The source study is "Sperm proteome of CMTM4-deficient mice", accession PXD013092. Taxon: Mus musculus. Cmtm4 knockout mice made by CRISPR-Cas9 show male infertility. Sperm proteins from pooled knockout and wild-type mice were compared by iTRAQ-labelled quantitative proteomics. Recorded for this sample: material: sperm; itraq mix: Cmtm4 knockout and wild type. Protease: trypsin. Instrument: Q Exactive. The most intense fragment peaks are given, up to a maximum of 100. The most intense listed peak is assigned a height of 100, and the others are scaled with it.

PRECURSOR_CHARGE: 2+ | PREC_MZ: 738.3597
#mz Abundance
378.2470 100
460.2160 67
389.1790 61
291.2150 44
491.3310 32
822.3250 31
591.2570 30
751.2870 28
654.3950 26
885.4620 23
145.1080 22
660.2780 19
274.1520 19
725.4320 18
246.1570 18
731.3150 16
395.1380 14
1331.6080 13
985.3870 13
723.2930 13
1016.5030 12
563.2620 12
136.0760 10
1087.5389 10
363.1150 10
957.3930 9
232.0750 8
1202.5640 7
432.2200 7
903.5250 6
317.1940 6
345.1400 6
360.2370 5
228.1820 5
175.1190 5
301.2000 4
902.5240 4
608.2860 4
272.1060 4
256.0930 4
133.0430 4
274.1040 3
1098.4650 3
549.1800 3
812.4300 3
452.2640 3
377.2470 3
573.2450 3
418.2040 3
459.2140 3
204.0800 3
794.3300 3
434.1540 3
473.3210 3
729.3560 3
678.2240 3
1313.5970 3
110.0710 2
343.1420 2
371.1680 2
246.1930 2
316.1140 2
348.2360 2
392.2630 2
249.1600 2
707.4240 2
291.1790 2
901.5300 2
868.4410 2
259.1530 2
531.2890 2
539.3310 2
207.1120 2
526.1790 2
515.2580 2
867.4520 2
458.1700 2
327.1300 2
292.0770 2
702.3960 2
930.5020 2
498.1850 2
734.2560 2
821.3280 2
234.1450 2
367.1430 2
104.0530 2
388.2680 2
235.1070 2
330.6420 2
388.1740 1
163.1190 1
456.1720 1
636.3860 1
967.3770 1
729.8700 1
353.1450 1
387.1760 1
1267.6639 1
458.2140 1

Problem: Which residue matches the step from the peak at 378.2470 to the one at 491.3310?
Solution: Spacing 113.0840 -> leucine or isoleucine (L/I), residue mass 113.0841.

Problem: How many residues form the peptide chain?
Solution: It has 10 residues.

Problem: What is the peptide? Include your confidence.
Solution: (+144.10)-EDAMC(+57.02)AYISK(+144.10)
Match confidence: 99%

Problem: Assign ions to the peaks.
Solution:
ion	m/z
M immonium	104.0530
C(cam) immonium	133.0430
Y immonium	136.0760
cleaved tag	145.1080
int C(+57.02)A-CO	204.0800
int AY-CO	207.1120
int C(+57.02)A	232.0750
int AY	235.1070
a1	246.1570
b1	274.1520
y1	291.2150
int MC(+57.02)	292.0770
y2-H2O	360.2370
int AMC(+57.02)	363.1150
b2-H2O	371.1680
y2	378.2470
b2	389.1790
int C(+57.02)AY	395.1380
a3	432.2200
int AMC(+57.02)A	434.1540
b3	460.2160
y3-H2O	473.3210
y3	491.3310
int MC(+57.02)AY	526.1790
a4	563.2620
b4-H2O	573.2450
b4	591.2570
y4-H2O	636.3860
y4	654.3950
y5-H2O	707.4240
a5	723.2930
y5	725.4320
prec-H2O^2+	729.3560
b5	751.2870
a6	794.3300
b6	822.3250
y6-H2O	867.4520
y6-NH3	868.4410
y6	885.4620
a7	957.3930
b7-H2O	967.3770
b7	985.3870
y7	1016.5030
y8	1087.5389
b8	1098.4650
y9	1202.5640